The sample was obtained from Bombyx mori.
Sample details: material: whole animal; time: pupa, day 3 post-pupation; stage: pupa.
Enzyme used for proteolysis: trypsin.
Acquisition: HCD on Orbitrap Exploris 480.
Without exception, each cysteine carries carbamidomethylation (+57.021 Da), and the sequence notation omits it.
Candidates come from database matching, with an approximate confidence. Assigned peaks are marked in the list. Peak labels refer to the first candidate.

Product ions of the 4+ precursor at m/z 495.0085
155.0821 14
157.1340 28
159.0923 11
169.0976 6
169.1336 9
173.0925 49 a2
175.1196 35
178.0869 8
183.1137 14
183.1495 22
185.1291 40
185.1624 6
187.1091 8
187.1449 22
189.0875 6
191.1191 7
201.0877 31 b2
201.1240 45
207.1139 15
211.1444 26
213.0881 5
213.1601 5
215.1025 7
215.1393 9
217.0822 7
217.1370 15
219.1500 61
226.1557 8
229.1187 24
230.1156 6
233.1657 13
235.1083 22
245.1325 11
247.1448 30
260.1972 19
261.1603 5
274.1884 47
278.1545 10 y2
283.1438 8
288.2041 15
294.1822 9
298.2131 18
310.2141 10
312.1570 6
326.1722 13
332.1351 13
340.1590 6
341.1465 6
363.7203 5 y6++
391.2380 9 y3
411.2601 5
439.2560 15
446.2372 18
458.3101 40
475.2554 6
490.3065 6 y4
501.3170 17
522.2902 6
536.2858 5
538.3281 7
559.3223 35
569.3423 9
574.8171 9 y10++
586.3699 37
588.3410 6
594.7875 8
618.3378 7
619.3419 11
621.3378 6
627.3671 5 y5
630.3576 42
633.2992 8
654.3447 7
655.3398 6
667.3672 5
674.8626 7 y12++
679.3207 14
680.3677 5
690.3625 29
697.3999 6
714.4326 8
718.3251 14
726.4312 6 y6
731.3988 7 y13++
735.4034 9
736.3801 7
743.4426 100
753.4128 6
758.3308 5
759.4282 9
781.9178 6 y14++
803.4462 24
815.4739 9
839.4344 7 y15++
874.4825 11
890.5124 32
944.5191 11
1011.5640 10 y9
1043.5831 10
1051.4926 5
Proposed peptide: AEVDTLAEHGIDVHVLMK (prob. 90%)
Molecular formula: C86H141N23O28S
Theoretical neutral mass: 1976.0037 Da
Mass error: +0.6 ppm
Bond coverage: 12 of 17
Protein match: Uncharacterized protein (A0A8R2RBG7)
Organism: Bombyx mori
Observed mass: 1976.005 Da
Order taken from the database: A1-E2, A7-E8, G10-D12, M17-K18
Probably mixed in: VFLENVIR [z=2] - y1 175.1196, b2 247.1448, y2 288.2041, y4 501.3170, y5 630.3576, y6 743.4426, y7 890.5124